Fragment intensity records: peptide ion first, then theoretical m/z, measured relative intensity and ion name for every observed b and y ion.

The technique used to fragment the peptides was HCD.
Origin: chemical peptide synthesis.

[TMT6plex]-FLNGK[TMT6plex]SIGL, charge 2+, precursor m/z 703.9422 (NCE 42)
377.239 100 b1
490.323 35 b2
509.826 27 b5++
553.342 57 b6++
604.366 32 b3
609.884 18 b7++
638.395 12 b8++
661.387 15 b4
746.497 8 y5
803.519 22 y6
917.562 30 y7
1030.646 20 y8

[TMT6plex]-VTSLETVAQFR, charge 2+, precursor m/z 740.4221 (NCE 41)
175.119 97 y1
322.187 26 y2
329.239 81 b1
430.286 35 b2
450.246 13 y3
517.318 61 b3
521.283 22 y4
620.352 15 y5
630.402 57 b4
721.399 51 y6
759.445 100 b5
850.442 20 y7
860.493 83 b6
959.561 21 b7
963.526 17 y8
1030.598 21 b8
1050.558 28 y9
1151.605 64 y10
1158.657 5 b9

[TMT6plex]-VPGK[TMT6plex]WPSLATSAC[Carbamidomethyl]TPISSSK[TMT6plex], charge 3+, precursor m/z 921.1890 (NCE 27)
329.239 98 b1
376.276 27 y1
420.789 6 b4++
424.258 20 y6++
463.308 12 y2
474.782 6 y7++
513.829 25 b5++
550.340 14 y3
605.871 9 b7++
637.372 33 y4
662.413 20 b8++
697.932 28 b9++
748.456 33 b10++
750.456 5 y5
791.971 22 b11++
827.490 30 b12++
840.571 5 b4
847.509 100 y6
868.458 9 y15++
907.505 52 b13++
948.556 30 y7
958.029 62 b14++
1026.650 6 b5
1063.098 6 b16++
1106.614 5 b17++
1108.587 19 y8
1179.624 6 y9
1217.164 53 y19++
1266.656 9 y10
1367.704 6 y11
1438.741 5 y12

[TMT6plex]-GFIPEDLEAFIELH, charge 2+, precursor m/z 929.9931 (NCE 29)
156.077 100 y1
269.161 48 y2
287.192 2 b1
398.203 29 y3
434.260 16 b2
511.287 18 y4
547.344 63 b3
658.356 8 y5
729.393 7 y6
773.440 7 b5
858.436 2 y7
888.466 33 b6
971.520 10 y8
1001.551 9 b7
1130.593 26 b8
1201.630 50 b9
1312.642 21 y11
1348.699 46 b10
1425.726 2 y12
1461.783 28 b11
1572.794 3 y13
1590.825 58 b12
1703.909 53 b13

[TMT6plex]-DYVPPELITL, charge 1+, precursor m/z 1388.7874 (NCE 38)
233.150 2 y2
345.197 70 b1
508.260 100 b2
607.329 43 b3
685.413 2 y6
704.382 3 b4
782.466 15 y7
930.477 3 b6

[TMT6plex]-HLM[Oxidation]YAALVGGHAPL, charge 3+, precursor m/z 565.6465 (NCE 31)
132.102 4 y1
229.155 39 y2
240.660 7 b2++
300.192 6 y3
314.178 77 b3++
367.229 13 b1
395.710 100 b4++
431.228 82 b5++
437.251 5 y4
466.747 64 b6++
480.313 17 b2
523.289 7 b7++
551.294 22 y6
601.334 4 b9++
627.349 22 b3
650.362 21 y7
698.374 10 b11++
763.446 11 y8
790.412 6 b4
834.483 18 y9
861.449 8 b5
905.520 5 y10
932.486 25 b6
1045.570 7 b7
1258.682 5 b10

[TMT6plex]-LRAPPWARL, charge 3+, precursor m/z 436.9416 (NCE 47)
132.102 7 y1
250.181 100 b2++
285.700 22 b3++
288.203 7 y2
321.690 3 y5++
334.226 34 b4++
343.254 49 b1
359.240 12 y3
382.753 29 b5++
475.792 8 b6++
483.785 2 y8++
499.355 7 b2
545.319 17 y4
570.393 1 b3
642.372 34 y5
739.425 11 y6
810.462 4 y7

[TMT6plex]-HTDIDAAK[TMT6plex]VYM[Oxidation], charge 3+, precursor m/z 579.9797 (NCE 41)
166.053 55 y1
184.118 4 b1++
234.642 7 b2++
292.156 69 b3++
329.117 25 y2
348.698 5 b4++
367.229 29 b1
406.211 60 b5++
441.730 10 b6++
468.277 10 b2
583.304 100 b3
655.877 37 b8++
696.388 10 b4
705.411 3 b9++
785.443 3 y4
811.415 33 b5
856.480 3 y5
882.452 10 b6
927.517 2 y6
953.489 9 b7
1155.628 2 y8

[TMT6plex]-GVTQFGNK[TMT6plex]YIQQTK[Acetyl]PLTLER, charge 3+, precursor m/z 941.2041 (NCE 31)
175.119 61 y1
287.192 26 b1
304.162 10 y2
386.260 27 b2
417.246 12 y3
487.308 18 b3
518.293 17 y4
615.366 19 b4
631.377 7 y5
645.882 52 b8++
727.414 100 b9++
728.430 96 y6
762.435 19 b5
783.956 89 b10++
847.985 68 b11++
898.536 42 y7
912.014 43 b12++
933.499 23 b7
945.057 23 y13++
962.538 47 b13++
999.583 37 y8
1030.589 14 y15++
1047.591 65 b14++
1104.123 13 y16++
1127.642 35 y9
1203.183 9 b17++
1218.676 19 y18++
1255.700 54 y10
1324.247 43 b19++
1368.785 31 y11
1531.848 11 y12

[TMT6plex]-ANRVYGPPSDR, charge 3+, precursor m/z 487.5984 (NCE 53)
175.119 100 y1
237.619 2 y4++
286.145 2 y5++
286.179 31 b3++
290.146 6 y2
301.207 36 b1
335.714 6 b4++
377.178 6 y3
396.188 3 y7++
415.250 25 b2
417.245 11 b5++
445.756 35 b6++
474.231 28 y4
494.282 4 b7++
571.283 10 y5
628.305 16 y6
791.368 10 y7
890.437 3 y8